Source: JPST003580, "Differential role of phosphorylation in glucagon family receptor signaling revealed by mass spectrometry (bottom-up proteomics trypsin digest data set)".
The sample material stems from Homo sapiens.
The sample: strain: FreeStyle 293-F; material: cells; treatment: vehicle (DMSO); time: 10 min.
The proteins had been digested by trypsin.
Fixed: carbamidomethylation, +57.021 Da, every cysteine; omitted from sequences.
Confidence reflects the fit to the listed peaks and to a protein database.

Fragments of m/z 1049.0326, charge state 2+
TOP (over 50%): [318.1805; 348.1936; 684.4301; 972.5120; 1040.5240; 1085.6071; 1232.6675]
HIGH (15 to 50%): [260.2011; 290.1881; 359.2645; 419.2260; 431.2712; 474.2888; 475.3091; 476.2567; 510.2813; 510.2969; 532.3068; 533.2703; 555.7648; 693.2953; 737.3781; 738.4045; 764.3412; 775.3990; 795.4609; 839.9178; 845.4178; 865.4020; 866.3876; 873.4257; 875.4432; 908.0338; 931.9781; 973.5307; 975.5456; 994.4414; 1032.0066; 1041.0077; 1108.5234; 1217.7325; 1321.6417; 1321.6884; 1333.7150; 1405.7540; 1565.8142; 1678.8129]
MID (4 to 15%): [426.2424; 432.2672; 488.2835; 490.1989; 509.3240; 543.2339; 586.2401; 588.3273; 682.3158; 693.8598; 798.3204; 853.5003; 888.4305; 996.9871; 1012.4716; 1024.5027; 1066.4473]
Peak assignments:
| m/z | ion |
|---|---|
| 260.20 | y2 +LK |
| 359.26 | y3 +V |
| 474.29 | y4 +D |
| 684.43 | y6 +PL |
| 972.51 | y8 +CQ |
| 1085.61 | y9 +L |
| 1232.67 | y10 +F |
| 1333.72 | y11 +T |
| 1678.81 | y15 |
| 839.92 | y15++ |
| 875.44 | y16++ +A |
| 931.98 | y17++ +I |
| 348.19 | b3 +SFI |
| 419.23 | b4 +A |
| 476.26 | b5 +G |
| 533.27 | b6 +G |
| 693.30 | b7 +C |
| 764.34 | b8 +A |
| 865.40 | b9 +T |
| 1012.47 | b10 +F |
| 795.46 | y7-NH3 |
| 996.99 | y18-NH3++ |
| 994.44 | b10-H2O |
| 1040.52 | prec-NH3++ |
Top hit: SFIAGGCATFLCQPLDVLK, probability 0.99
Modifications: only the fixed ones | Calculated mass: 2096.0435 Da | Organism: Homo sapiens | Observed mass: 2096.051 Da | Order not fixed by the main ion series: S1-F2, C12-Q13, P14-L15, L18-K19